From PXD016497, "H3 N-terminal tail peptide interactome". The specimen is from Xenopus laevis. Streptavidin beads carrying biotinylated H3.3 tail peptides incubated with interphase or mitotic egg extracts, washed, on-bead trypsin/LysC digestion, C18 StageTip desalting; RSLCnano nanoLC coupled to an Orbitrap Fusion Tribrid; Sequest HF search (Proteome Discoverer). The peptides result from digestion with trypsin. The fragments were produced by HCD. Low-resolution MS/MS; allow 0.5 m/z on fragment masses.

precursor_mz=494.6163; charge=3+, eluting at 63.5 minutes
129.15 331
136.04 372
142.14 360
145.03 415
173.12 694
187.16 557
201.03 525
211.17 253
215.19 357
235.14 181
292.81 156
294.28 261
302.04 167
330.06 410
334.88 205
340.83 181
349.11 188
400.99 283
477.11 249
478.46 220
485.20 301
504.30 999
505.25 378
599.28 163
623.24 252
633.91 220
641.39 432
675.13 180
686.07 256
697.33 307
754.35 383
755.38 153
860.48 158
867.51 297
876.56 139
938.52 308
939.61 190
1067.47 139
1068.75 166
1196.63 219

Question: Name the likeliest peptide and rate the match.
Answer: ITAEEALIHPLFK
Confidence in the match: 0.99
Also possible: none close

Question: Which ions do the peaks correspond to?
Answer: 129.15 [y1-H2O]; 187.16 [a2]; 215.19 [b2]; 294.28 [y2]; 504.30 [y4]; 505.25 [y4 M+1]; 599.28 [y10(2+)]; 641.39 [y5]; 754.35 [y6]; 755.38 [y6 M+1]; 867.51 [y7]; 938.52 [y8]; 939.61 [y8 M+1]; 1067.47 [y9]; 1196.63 [y10]

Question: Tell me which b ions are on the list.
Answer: b2.

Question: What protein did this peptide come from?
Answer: non-specific serine/threonine protein kinase (XELAEV_18023343mg, A0A974D413), residues 494 to 506 (not unique: other genes encoding it, 2).